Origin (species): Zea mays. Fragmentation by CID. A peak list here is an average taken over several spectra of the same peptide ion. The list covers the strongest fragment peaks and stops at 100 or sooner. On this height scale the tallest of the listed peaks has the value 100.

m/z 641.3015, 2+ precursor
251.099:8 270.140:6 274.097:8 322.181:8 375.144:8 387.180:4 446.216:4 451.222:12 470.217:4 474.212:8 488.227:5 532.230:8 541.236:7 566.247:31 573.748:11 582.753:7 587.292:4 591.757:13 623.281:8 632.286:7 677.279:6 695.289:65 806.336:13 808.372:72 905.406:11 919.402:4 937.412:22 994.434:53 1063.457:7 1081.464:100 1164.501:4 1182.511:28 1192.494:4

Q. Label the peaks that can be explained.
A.
  322.18 y2
  451.22 y3
  566.25 y4
  695.29 y5
  808.37 y6
  937.41 y7
  994.43 y8
  1081.46 y9
  541.24 y9 2+
  1182.51 y10
  591.76 y10 2+
  474.21 b5
  587.29 b6
  677.28 y5-H2O
  919.40 y7-H2O
  1063.46 y9-H2O
  532.23 y9-H2O 2+
  1164.50 y10-H2O
  582.75 y10-H2O 2+
  270.14 b3-H2O
  446.22 a5
  632.29 precursor-H2O 2+
  274.10 int. SGE
  375.14 int. TSGE
  387.18 int. SGEL

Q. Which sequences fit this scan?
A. VTSGELEDEFR
Est. probability: 0.99

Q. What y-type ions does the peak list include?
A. y2, y3, y4, y5, y6, y7, y8, y9 and y10.

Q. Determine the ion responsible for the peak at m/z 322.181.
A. m/z 322.181 is assigned as y2, that is, the last 2 residues (FR), charge 1+.